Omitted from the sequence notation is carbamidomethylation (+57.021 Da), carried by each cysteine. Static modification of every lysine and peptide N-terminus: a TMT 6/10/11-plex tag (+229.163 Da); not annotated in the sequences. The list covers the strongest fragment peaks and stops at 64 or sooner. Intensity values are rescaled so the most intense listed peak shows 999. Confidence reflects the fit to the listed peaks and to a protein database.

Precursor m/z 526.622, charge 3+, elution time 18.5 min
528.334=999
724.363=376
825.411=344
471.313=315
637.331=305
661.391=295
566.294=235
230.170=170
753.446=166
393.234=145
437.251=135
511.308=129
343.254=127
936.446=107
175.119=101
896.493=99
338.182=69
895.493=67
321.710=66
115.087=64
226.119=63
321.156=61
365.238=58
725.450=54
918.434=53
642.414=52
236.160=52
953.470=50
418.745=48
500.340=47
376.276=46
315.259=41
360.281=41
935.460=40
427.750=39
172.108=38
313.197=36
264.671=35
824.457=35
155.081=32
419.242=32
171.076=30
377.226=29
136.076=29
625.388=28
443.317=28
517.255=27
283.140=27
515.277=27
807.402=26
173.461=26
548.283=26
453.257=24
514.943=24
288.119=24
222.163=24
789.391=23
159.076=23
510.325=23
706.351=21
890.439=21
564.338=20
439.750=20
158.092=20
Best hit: LQGPQTSAEVYR - 99%
Monoisotopic mass: 1576.8412 Da
Share of listed intensity explained: 74%
Bond coverage: 11 of 11
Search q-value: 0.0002
Species: Homo sapiens
Order not fixed by the main ion series: none
Fragment annotation: 136.076 is Imm-Y, 155.081 is internal GP, 158.092 is y1-NH3, 159.076 is internal SA, 175.119 is y1, 226.119 is internal PQ, 230.170 is tag ion, 283.140 is internal QGP, 288.119 is internal SAE, 315.259 is a1, 321.156 is y2-NH3, 338.182 is y2, 343.254 is b1, 419.242 is y3-H2O, 437.251 is y3, 443.317 is a2, 471.313 is b2, 500.340 is a3, 510.325 is b3-H2O, 511.308 is b3-NH3, 517.255 is y9-NH3++, 528.334 is b3, 548.283 is y4-H2O, 566.294 is y4, 625.388 is b4, 637.331 is y5, 706.351 is y6-H2O, 724.363 is y6, 725.450 is a5, 753.446 is b5, 807.402 is y7-H2O, 825.411 is y7, 935.460 is y8-H2O, 936.446 is y8-NH3, 953.470 is y8

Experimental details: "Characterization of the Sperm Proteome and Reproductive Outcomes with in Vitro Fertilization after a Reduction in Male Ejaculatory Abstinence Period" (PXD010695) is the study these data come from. The biological material was derived from Homo sapiens. Recorded for this sample: material: sperm from semen; clinical group: normal. The digestion used trypsin. Instrument = Orbitrap Fusion; fragmentation = HCD.